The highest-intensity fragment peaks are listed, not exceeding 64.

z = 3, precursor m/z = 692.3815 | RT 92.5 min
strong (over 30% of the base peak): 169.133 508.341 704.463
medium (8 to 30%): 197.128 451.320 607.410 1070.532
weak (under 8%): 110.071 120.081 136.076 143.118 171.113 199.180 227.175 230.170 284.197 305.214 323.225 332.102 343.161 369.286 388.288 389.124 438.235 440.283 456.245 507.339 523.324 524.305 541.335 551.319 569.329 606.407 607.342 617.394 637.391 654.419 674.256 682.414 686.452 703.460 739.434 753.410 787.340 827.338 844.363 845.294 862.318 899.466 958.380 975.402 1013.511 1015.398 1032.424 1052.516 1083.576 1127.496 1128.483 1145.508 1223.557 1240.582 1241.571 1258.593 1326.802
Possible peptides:
#1 ILGLGDLGC[+57.0215]NGMGIPVGK[+304.2071] (prob. 99%)
Modifications: carbamidomethylation on C9 and a TMTpro tag on K18 | Calculated monoisotopic mass: 2074.1240 Da | Mass error: -0.6 ppm | Cleavages seen: 13 of 17 | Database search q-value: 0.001 | Source protein: NADP-dependent malic enzyme (Me1, P13697) | Protein's organism: Rattus norvegicus | Observed mass: 2074.123 Da
What each peak is:
704.463	y4
508.341	y2
169.133	int. PV-CO
607.410	y3
1070.532	b11
197.128	int. PV
451.320	y1
199.180	a2
143.118	int. LG-CO
284.197	b3
227.175	b2
1052.516	b11-H2O
569.329	b6
1258.593	b13
305.214	intact tag
551.319	b6-H2O
343.161	int. GLGD
1013.511	b10
682.414	b7
1241.571	b13-NH3
1240.582	b13-H2O
739.434	b8
332.102	int. GC[+57.0215]N
654.419	a7
686.452	y4-H2O
389.124	int. GC[+57.0215]NG
899.466	b9
541.335	a6
171.113	int. LG

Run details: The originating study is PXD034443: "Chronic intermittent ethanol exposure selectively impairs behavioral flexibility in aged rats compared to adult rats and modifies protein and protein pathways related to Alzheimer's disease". The analysed material came from Rattus norvegicus. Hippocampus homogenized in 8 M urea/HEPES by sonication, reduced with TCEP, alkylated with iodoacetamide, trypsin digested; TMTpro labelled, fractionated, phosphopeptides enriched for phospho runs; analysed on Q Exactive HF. Digestion protease: trypsin. Instrument = Q Exactive HF.